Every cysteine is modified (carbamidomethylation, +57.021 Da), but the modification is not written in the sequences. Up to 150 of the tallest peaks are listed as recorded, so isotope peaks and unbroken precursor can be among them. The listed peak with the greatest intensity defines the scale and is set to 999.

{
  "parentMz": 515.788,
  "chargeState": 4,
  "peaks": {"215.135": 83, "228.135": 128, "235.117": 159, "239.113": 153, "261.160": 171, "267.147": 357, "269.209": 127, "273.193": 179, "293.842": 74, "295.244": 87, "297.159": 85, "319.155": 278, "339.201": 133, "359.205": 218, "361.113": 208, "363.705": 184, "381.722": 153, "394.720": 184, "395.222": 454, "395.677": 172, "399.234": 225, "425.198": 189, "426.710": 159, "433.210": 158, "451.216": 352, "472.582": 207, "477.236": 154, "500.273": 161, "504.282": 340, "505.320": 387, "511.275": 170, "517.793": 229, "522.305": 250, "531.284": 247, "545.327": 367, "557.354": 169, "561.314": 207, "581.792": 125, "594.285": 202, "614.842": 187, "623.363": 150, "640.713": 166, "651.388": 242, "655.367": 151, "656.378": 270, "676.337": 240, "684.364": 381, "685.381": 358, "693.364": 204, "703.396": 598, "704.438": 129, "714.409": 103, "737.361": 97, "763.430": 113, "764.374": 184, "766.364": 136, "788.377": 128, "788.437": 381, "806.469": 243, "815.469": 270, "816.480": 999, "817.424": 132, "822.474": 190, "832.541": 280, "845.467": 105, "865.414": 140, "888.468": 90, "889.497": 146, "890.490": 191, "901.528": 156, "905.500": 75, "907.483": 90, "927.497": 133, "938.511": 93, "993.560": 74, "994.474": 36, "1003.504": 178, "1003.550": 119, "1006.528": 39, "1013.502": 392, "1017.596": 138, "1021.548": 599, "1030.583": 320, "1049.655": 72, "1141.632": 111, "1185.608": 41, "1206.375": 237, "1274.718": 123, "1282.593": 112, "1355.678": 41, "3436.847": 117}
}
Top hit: NLKPPTHLFLTNYNLFK
P(correct): 0.90
Formula: C99H150N24O24
Calculated mass: 2059.1255 Da
Share of listed intensity explained: 14%
Protein: Serine (or cysteine) peptidase inhibitor, clade A (alpha-1 antiproteinase, antitrypsin), member 16 (Serpina16, D3Z660)
Residues: 191-207
Protein's organism: Mus musculus
Observed mass: 2059.123 Da
Order not shown by the fragments: N1-L2, K3-P5, F9-N12, N14-K17
Identified fragments: 228.14: b2, 261.16: y4 2+, 339.20: b3-NH3, 394.72: b7 2+, 504.28: y12 3+, 623.36: b11-NH3 2+, 651.39: b6, 684.36: y5, 788.44: b7, 901.53: b8, 1030.58: b9-H2O

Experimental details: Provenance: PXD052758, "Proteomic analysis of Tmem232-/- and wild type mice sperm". The sample was sourced from Mus musculus. The sample: material: sperm from caudal epididymis; time: 8 weeks old; multiplexed genotypes: Tmem232 knockout and wild type. Protease: trypsin. The mass spectrometer was timsTOF Pro. Multiply charged fragments may be listed at their singly charged m/z, since the data were charge-deconvoluted.